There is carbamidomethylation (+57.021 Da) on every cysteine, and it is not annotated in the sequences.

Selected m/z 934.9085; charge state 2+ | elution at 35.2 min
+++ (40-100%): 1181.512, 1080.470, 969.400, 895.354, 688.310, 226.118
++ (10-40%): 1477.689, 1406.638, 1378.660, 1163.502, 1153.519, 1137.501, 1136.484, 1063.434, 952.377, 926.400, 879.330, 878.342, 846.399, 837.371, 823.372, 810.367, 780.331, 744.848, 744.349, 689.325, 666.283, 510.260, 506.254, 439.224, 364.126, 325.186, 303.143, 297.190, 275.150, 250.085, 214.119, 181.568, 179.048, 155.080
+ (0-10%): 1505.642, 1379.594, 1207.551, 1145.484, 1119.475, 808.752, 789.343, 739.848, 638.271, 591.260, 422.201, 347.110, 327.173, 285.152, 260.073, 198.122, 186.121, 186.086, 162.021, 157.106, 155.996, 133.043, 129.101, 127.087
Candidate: RYWCNDGKTPGAVNAC, probability 0.99
Theoretical neutral mass: 1867.8094 Da; Intensity explained: 63%; Bond coverage: 12 of 15; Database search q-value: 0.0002; Source protein: Lysozyme C (LYZ, P61626); Organism: Homo sapiens; Precursor neutral mass: 1867.802 Da; Stretches of unproven order: R1-W3, G11-A12
Fragment ions: {"127.087": "int. PG-CO", "133.043": "imm(C(cam))", "155.080": "int. PG", "179.048": "y1", "186.086": "int. NA", "214.119": "int. VN", "226.118": "int. PGA", "250.085": "y2", "303.143": "b2-NH3", "325.186": "int. PGAV", "364.126": "y3", "506.254": "b3", "591.260": "y6", "666.283": "b4", "688.310": "y7", "744.349": "b13-H2O++", "744.848": "b13-NH3++", "780.331": "b5", "789.343": "y8", "810.367": "b14++", "837.371": "b15-NH3++", "878.342": "b6-NH3", "895.354": "b6", "926.400": "prec-NH3++", "952.377": "b7", "1063.434": "b8-NH3", "1080.470": "b8", "1153.519": "a9", "1163.502": "b9-H2O", "1181.512": "b9", "1406.638": "b12"}

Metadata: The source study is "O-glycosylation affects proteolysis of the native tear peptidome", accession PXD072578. This one is from Homo sapiens. Sample preparation did not include digestion with a protease. Measured on Orbitrap Eclipse (HCD).